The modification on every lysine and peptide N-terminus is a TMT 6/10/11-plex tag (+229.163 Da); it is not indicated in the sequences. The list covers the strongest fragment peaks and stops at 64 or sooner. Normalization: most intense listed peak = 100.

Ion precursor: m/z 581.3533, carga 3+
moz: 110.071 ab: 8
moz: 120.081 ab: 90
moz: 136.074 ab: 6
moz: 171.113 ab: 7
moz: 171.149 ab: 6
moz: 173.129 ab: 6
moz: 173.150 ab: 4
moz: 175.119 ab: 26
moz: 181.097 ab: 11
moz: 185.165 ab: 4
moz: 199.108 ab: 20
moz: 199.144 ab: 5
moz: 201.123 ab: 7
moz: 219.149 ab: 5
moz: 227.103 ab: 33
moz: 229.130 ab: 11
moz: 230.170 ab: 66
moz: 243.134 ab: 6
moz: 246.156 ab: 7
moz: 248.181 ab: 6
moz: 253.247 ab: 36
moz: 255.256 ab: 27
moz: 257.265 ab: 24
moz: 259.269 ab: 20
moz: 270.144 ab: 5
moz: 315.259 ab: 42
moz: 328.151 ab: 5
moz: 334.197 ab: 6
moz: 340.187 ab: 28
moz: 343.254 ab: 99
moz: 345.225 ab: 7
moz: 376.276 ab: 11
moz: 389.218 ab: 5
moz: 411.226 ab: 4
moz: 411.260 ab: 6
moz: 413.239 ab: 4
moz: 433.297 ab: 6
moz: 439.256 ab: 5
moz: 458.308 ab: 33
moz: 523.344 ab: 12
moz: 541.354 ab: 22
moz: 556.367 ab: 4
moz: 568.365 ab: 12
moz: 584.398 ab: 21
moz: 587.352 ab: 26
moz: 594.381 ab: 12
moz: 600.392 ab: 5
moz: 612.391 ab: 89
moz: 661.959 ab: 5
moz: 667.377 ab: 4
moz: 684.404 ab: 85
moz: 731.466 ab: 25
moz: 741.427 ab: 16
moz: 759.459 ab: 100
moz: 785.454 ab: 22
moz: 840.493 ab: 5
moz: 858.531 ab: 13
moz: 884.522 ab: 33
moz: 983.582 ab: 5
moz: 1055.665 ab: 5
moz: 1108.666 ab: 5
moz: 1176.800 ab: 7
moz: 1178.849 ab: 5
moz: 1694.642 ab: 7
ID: IPTAFVVTPELVAR
Reliability: confident, 99%
Alternatives: nothing close
Modifications: only the fixed ones
Monoisotopic mass: 1741.0341 Da
Precursor mass error: +2.3 ppm
Matched intensity: 80%
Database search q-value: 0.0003
From protein: Eukaryotic translation initiation factor 3 subunit C (KIW84_041346, A0A9D5AR12)
Precursor neutral mass: 1741.038 Da
Stretches of unproven order: P2-T3
Labelled peaks: 120.081 immonium F, 171.113 internal-VA, 171.149 internal-VV-CO, 173.129 internal-VT-CO, 175.119 y1, 181.097 internal-PT-H2O, 199.108 internal-PT, 199.144 internal-VV, 201.123 internal-VT, 227.103 internal-PE, 229.130 y2-NH3, 230.170 whole tag, 243.134 internal-EL, 246.156 y2, 270.144 internal-PTA, 315.259 a1, 328.151 internal-TPE, 340.187 internal-PEL, 343.254 b1, 345.225 y3, 413.239 internal-ELVA, 439.256 internal-PELV, 458.308 y4, 523.344 b3-H2O, 541.354 b3, 584.398 a4, 587.352 y5, 594.381 b4-H2O, 612.391 b4, 667.377 y6-NH3, 684.404 y6, 731.466 a5, 759.459 b5, 785.454 y7, 858.531 b6, 884.522 y8, 983.582 y9

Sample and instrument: The sample was obtained from Lathyrus oleraceus subsp. oleraceus. Sample conditions: material: seed protein isolate. The proteins were cleaved with trypsin. Instrument | Q Exactive.